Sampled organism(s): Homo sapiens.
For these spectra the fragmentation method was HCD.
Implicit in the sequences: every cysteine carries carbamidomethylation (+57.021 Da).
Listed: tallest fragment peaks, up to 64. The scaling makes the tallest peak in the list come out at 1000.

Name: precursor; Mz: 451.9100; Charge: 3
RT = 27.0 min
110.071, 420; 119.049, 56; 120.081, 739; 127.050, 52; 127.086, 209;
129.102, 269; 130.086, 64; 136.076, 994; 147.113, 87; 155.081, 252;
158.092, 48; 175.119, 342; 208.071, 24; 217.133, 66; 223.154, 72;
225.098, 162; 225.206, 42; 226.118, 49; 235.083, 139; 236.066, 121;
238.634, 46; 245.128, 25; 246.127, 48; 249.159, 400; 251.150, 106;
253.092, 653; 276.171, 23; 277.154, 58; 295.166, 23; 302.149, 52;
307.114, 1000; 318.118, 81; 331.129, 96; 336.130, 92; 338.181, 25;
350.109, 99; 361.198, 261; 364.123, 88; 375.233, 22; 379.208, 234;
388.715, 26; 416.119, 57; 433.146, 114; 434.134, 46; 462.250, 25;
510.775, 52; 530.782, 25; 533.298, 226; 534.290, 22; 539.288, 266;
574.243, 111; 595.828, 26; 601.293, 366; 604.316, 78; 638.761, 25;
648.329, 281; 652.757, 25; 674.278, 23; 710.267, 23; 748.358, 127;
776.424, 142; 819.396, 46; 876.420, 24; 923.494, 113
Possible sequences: {"YLGPFKDSATVR": "99%"}
Elemental formula: C62H96N16O18
From protein: Cadherin-6 (CDH6, P55285)
Residues the ladder does not order: S8-A9, T10-V11
Fragment assignments: imm. F = 120.081 | imm. Y = 136.076 | y1-NH3 = 158.092 | y1 = 175.119 | a2 = 249.159 | b2 = 277.154 | int. GPF = 302.149 | y3 = 375.233 | y7^2 = 388.715 | y8^2 = 462.250 | y9^2 = 510.775 | y5 = 533.298 | y10^2 = 539.288 | y11^2 = 595.828 | y6 = 648.329 | y7 = 776.424 | y8 = 923.494